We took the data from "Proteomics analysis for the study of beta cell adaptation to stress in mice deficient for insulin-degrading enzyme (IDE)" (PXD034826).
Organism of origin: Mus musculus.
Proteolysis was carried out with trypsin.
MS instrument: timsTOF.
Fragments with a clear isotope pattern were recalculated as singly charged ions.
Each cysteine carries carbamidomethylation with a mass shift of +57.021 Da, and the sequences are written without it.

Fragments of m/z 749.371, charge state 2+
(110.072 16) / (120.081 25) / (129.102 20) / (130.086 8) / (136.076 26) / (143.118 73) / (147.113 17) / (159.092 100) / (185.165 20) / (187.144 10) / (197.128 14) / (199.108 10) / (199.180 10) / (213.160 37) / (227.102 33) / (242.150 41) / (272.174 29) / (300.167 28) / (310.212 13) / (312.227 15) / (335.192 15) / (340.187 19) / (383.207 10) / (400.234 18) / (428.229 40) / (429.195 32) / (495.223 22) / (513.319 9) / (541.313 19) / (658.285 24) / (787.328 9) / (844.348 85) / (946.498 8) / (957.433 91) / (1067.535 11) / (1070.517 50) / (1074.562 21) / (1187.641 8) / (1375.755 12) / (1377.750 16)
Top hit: GALWILGEYCSTK (99%)
Mods: only the fixed ones
Species: Mus musculus
Order not shown by the fragments: G1-L3, S11-T12
Annotated peaks:
147.11 y1
335.19 y3
495.22 y4
658.29 y5
787.33 y6
844.35 y7
957.43 y8
1070.52 y9
242.15 b3
428.23 b4
541.31 b5
129.10 y1-H2O
130.09 y1-NH3
400.23 a4
513.32 a5
136.08 Imm-Y
159.09 Imm-W